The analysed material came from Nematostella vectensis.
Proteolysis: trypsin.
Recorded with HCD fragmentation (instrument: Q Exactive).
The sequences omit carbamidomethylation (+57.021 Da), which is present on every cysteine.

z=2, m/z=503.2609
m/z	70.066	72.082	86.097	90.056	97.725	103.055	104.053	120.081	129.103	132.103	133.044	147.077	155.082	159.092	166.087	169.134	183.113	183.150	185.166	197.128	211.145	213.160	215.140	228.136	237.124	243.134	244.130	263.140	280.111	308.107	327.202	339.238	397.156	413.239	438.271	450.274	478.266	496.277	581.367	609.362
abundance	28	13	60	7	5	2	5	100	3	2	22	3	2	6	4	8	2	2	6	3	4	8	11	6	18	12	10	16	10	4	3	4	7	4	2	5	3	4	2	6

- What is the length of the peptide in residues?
  9 amino acid residues.

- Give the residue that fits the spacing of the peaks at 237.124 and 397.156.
  The gap equals 160.032 and corresponds to cysteine (C) with carbamidomethylation, which has a residue mass of 160.031.

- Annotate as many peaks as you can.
  90.056 [y1] | 237.124 [y2] | 397.156 [y3] | 243.134 [b2] | 413.239 [b4] | 609.362 [b6] | 215.140 [a2] | 581.367 [a6] | 155.082 [int. GP] | 169.134 [int. PV-CO] | 197.128 [int. PV] | 280.111 [int. CF-CO] | 308.107 [int. CF] | 70.066 [imm(P)] | 72.082 [imm(V)] | 86.097 [imm(L/I)] | 120.081 [imm(F)] | 133.044 [imm(C(cam))]

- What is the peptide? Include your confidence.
  IELGPVCFA, 0.99

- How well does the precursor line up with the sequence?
  m/z calculated: 503.2573. Resulting error: +7.1 ppm.